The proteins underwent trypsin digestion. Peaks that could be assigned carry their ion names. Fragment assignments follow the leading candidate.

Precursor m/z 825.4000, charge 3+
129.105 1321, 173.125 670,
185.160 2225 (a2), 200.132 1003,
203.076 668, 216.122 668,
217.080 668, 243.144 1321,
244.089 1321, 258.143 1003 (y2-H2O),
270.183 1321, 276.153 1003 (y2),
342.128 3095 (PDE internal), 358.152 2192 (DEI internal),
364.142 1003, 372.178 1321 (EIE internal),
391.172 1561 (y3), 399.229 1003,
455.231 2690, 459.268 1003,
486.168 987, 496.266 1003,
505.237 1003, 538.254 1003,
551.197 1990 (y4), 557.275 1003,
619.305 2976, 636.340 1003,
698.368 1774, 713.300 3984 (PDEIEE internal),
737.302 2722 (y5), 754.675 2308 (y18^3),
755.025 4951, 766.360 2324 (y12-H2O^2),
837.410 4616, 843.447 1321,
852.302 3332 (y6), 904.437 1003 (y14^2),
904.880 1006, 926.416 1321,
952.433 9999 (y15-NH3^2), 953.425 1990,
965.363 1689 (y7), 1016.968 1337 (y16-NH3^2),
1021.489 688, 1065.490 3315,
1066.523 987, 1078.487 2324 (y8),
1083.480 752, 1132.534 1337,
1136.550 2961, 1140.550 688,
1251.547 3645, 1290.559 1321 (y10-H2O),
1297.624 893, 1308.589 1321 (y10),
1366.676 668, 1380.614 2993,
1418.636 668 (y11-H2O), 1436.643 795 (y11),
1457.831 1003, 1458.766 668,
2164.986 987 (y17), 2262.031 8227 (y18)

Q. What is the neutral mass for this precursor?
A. It comes to 2473.178 Da, via (m/z − 1.00728) × 3.

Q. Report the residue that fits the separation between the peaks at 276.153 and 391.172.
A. The gap amounts to 115.019; the matching residue is aspartate (D) at residue mass 115.027.

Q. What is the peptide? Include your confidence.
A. IVPDEIEEIKETLIDWC[Carbamidomethyl]DEK (very strong, 99%)